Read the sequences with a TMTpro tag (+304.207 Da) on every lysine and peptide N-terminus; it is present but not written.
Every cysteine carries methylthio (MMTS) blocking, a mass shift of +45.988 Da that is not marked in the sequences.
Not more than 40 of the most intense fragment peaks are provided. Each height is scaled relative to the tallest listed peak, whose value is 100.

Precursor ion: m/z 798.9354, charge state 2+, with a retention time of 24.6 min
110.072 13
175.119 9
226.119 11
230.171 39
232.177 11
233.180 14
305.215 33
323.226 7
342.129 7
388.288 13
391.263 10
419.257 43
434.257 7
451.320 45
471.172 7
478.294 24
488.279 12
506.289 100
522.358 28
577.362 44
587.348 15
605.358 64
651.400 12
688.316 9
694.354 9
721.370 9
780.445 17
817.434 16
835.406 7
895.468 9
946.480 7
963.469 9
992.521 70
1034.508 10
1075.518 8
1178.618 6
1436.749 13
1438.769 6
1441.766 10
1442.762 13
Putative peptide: NSVPDEEAK (99%)
Formula: C56[13C]14H115N13[15N]4O24; Calculated mass: 1595.8652 Da; Mass error: -5.6 ppm; Matched intensity: 72%; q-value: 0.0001; Protein match: Caldesmon (CALD1, Q05682); Location: 72-80; Taxon: Homo sapiens; Precursor neutral mass: 1595.856 Da; Termini: one end was not made by the enzyme
Marked peaks: 305.215 tag ion | 342.129 internal PDE | 391.263 a1 | 419.257 b1 | 451.320 y1 | 471.172 internal PDEE | 478.294 a2 | 488.279 b2-18 | 506.289 b2 | 522.358 y2 | 577.362 a3 | 587.348 b3-18 | 605.358 b3 | 651.400 y3 | 780.445 y4 | 817.434 b5 | 895.468 y5 | 946.480 b6 | 992.521 y6 | 1075.518 b7 | 1178.618 y8

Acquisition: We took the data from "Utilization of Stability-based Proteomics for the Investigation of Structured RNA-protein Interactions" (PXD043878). The sample was sourced from Homo sapiens. Recorded for this sample: strain: LNCaP; material: nuclear lysate. The digestion used trypsin. These are HCD spectra acquired on Orbitrap Exploris 480.